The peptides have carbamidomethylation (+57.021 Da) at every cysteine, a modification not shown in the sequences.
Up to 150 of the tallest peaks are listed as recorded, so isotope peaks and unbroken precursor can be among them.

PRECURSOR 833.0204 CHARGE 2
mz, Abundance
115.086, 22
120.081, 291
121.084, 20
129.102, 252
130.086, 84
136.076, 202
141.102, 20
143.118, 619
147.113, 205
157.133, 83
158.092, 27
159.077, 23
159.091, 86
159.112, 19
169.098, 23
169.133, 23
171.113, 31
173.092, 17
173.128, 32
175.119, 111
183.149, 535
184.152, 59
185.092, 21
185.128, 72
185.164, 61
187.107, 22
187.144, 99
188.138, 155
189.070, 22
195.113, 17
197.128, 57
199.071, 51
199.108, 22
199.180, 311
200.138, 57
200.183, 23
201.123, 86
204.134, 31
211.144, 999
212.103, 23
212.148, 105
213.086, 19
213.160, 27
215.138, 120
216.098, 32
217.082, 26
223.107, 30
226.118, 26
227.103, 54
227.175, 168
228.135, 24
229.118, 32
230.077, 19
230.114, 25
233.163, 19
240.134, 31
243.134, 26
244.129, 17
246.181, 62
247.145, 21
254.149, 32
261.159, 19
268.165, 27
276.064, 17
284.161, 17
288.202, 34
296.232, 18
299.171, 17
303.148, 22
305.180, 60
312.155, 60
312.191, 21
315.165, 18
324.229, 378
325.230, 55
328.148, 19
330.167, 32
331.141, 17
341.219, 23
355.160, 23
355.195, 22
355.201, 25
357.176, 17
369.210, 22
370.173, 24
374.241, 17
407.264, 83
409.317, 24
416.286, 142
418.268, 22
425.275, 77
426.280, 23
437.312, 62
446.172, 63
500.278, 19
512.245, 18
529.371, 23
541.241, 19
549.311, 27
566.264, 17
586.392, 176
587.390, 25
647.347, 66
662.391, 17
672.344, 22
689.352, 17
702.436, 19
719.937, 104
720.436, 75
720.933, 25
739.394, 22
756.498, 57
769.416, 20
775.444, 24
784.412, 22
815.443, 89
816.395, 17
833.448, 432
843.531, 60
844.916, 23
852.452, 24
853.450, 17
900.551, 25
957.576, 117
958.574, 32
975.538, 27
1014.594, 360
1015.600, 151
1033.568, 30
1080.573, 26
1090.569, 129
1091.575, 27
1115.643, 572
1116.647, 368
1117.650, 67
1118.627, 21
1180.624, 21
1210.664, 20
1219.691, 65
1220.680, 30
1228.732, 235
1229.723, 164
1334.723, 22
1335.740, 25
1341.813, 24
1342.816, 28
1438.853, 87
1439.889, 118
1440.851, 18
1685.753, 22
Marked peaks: y1-18 at 129.10 | y1-17 at 130.09 | y1 at 147.11 | a2 at 199.18 | a2 13C at 200.18 | internal-TGG at 216.10 | b2 at 227.18 | internal-GIG at 228.14 | y2 at 246.18 | a3 at 296.23 | internal-GSGI at 315.17 | b3 at 324.23 | b3 13C at 325.23 | internal-GIGL at 341.22 | a4 at 409.32 | y4 at 416.29 | internal-PLIT at 425.28 | internal-PLIT 13C at 426.28 | b4 at 437.31 | y5 at 529.37 | y6 at 586.39 | y6 13C at 587.39 | y16^2 at 719.94 | y16^2 13C at 720.44 | y16^2 13C2 at 720.93 | y8 at 756.50 | y9 at 843.53 | y10 at 900.55 | y11 at 957.58 | y11 13C at 958.57 | y12 at 1014.59 | y12 13C at 1015.60 | y13 at 1115.64 | y13 13C at 1116.65 | y13 13C2 at 1117.65 | y14 at 1228.73 | y15 at 1341.81 | y15 13C at 1342.82 | y16 at 1438.85
Peptide: IIPLITGGGSGIGLGLVK - 99%
Monoisotopic mass: 1664.0236 Da
Error: +1.6 ppm
Intensity explained: 39%
Measured neutral mass: 1664.026 Da
Stretches of unproven order: G11-I12, G15-L16

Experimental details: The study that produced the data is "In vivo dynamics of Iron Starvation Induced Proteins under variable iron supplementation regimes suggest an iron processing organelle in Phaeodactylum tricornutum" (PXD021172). Biological source: Phaeodactylum tricornutum. Sample details: material: cells. Protease: trypsin. The mass spectrometer was Q Exactive Plus.